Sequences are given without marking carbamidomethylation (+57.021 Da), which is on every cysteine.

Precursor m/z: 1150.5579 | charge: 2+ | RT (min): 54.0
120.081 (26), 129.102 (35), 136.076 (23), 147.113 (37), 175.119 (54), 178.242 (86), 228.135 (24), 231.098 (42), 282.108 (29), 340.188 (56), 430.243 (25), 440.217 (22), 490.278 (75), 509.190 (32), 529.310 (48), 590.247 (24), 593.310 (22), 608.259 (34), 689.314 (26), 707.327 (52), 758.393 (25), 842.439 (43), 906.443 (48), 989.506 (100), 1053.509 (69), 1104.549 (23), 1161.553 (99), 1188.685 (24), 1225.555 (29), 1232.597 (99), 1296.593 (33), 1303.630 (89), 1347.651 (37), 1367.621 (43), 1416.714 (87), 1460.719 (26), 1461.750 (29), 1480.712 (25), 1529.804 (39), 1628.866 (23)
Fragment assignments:
| m/z | ion |
|---|---|
| 120.08 | imm F |
| 136.08 | imm Y |
| 175.12 | y1 |
| 231.10 | b2 |
| 430.24 | y4-CH4SO |
| 509.19 | b4 |
| 529.31 | y5-CH4SO |
| 590.25 | b5-H2O |
| 593.31 | y5 |
| 608.26 | b5 |
| 689.31 | b6-H2O |
| 707.33 | b6 |
| 842.44 | y8-CH4SO |
| 906.44 | y8 |
| 989.51 | y9-CH4SO |
| 1053.51 | y9 |
| 1161.55 | y11-CH4SO |
| 1225.56 | y11 |
| 1232.60 | y12-CH4SO |
| 1296.59 | y12 |
| 1303.63 | y13-CH4SO |
| 1367.62 | y13 |
| 1416.71 | y14-CH4SO |
| 1480.71 | y14 |
| 1529.80 | y15-CH4SO |
| 1628.87 | y16-CH4SO |
Best candidate: TEYDVVILAAGDFPTDVTAM(ox)R - very high
Elemental formula: C101H158N24O35S
Calculated mass: 2299.1042 Da
Error: -1.3 ppm

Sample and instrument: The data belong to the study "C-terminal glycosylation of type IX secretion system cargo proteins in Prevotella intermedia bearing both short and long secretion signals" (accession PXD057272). The sample material stems from Prevotella intermedia ATCC 25611 = DSM 20706. Sample conditions: strain: ATCC 25611; medium: brain-heart infusion and tryptic soy broth with hemin, vitamin K and cysteine; time: 24 h growth. The peptides come from proteins digested with trypsin. Which instrument? Orbitrap Fusion Lumos.